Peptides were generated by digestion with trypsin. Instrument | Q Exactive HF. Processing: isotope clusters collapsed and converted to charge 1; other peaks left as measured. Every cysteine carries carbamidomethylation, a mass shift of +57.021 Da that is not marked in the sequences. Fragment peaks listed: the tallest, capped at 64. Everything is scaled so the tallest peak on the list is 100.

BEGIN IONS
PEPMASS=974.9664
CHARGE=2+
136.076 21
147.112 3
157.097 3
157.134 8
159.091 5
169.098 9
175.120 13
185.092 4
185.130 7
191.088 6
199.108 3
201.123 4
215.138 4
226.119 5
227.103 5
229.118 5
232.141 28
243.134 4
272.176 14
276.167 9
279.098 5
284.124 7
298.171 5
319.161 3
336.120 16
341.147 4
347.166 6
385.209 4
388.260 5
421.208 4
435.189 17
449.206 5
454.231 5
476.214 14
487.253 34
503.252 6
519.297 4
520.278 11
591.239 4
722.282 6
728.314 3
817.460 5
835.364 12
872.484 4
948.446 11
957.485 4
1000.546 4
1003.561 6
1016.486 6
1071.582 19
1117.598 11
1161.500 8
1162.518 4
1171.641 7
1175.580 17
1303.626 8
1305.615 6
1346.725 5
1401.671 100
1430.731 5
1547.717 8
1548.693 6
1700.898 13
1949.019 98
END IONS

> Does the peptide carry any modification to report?
Yes, deamidation on N16.

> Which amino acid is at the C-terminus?
Arginine, symbol R.

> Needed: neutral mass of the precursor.
1947.918 Da, obtained as 2 × (m/z − 1.00728).

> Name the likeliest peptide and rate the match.
VGYDLPEGGIILMDEN[Deamidated]GR
Estimated probability: 99%

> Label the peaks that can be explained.
1401.671 y(13), 232.141 y(2), 136.076 Imm-Y, 435.189 b(4), 1175.580 y(11), 336.120 int(GYD), 476.214 y(4), 175.120 y(1), 835.364 y(7), 948.446 y(8), 284.124 int(PEG), 722.282 y(6), 347.166 y(3), 449.206 int(GYDL), 454.231 int(PEGGI), 591.239 y(5), 341.147 int(PEGG), 157.097 b(2)

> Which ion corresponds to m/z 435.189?
Peak at m/z 435.189, assigned b(4): the first 4 residues (VGYD), charge 1+.

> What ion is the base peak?
Identity of m/z 1401.671: y(13) - the last 13 residues (PEGGIILMDENGR), charge 1+.

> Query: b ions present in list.
b2 and b4.

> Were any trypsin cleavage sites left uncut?
There are none.